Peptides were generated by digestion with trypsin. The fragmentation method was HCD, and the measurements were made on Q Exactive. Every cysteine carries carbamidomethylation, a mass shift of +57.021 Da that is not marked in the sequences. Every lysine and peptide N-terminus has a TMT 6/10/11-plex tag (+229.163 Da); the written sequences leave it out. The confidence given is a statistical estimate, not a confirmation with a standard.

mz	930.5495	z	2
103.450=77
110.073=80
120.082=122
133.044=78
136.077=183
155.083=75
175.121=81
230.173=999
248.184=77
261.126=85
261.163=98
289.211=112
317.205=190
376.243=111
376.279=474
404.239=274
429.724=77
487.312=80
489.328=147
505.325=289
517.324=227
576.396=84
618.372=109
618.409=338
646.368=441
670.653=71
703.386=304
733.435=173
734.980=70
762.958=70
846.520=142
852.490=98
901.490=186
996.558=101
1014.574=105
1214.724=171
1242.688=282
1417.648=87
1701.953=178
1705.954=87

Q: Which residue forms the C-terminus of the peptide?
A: Lysine, symbol K.

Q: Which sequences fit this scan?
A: SSLEGPTILDIEK, confident

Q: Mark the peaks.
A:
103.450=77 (n/a)
110.073=80 (n/a)
120.082=122 (n/a)
133.044=78 (n/a)
136.077=183 (n/a)
155.083=75 (int(GP))
175.121=81 (n/a)
230.173=999 (intact tag)
248.184=77 (n/a)
261.126=85 (n/a)
261.163=98 (n/a)
289.211=112 (a1)
317.205=190 (b1)
376.243=111 (a2)
376.279=474 (y1)
404.239=274 (b2)
429.724=77 (n/a)
487.312=80 (y2-H2O)
489.328=147 (a3)
505.325=289 (y2)
517.324=227 (b3)
576.396=84 (n/a)
618.372=109 (a4)
618.409=338 (y3)
646.368=441 (b4)
670.653=71 (n/a)
703.386=304 (b5)
733.435=173 (y4)
734.980=70 (n/a)
762.958=70 (n/a)
846.520=142 (y5)
852.490=98 (n/a)
901.490=186 (b7)
996.558=101 (b8-H2O)
1014.574=105 (b8)
1214.724=171 (y9)
1242.688=282 (b10)
1417.648=87 (n/a)
1701.953=178 (n/a)
1705.954=87 (n/a)

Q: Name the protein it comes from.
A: Cytoplasmic FMR1-interacting protein 1 (Cyfip1, Q7TMB8, Mus musculus), residues 582 to 594.